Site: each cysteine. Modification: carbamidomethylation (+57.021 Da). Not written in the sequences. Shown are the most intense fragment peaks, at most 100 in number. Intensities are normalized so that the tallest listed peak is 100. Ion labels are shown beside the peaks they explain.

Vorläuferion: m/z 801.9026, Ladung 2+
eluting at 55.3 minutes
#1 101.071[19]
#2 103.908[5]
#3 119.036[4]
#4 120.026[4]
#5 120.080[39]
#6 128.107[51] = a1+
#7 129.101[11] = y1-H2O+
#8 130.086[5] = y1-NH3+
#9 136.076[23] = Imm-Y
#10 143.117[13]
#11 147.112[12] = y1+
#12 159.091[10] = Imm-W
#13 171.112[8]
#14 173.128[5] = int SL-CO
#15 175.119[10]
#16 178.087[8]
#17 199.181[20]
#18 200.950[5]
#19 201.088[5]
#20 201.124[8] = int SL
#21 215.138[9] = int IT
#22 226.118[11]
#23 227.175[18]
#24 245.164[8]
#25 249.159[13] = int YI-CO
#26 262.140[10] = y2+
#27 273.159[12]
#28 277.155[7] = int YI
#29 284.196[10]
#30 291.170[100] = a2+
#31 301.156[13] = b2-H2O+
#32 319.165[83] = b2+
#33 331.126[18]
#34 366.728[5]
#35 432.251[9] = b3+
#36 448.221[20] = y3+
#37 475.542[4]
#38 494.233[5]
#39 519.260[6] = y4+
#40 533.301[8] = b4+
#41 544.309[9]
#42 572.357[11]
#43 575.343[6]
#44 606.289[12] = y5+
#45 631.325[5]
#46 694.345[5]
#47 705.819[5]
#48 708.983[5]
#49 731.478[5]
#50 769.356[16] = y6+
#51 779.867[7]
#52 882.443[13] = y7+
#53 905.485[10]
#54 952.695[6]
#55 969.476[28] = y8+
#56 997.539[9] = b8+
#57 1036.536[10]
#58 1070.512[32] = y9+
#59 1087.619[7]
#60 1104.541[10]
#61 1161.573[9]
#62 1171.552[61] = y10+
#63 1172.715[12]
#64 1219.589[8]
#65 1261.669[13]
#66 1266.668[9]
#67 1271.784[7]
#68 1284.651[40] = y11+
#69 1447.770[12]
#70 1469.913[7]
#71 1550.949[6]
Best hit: [Acetyl]-LYITTSLYSAWDK - firm, 99%
Chemical formula: C76H111N15O23
Monoisotopic mass: 1601.7977 Da
Bonds covered: 11 of 12
From protein: Methanethiol oxidase (SELENBP1, Q13228)
Location: 399-411
Stretches of unproven order: L1-Y2

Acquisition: Sample origin: Homo sapiens. The protein sample was treated with trypsin for digestion. Fragmentation by HCD.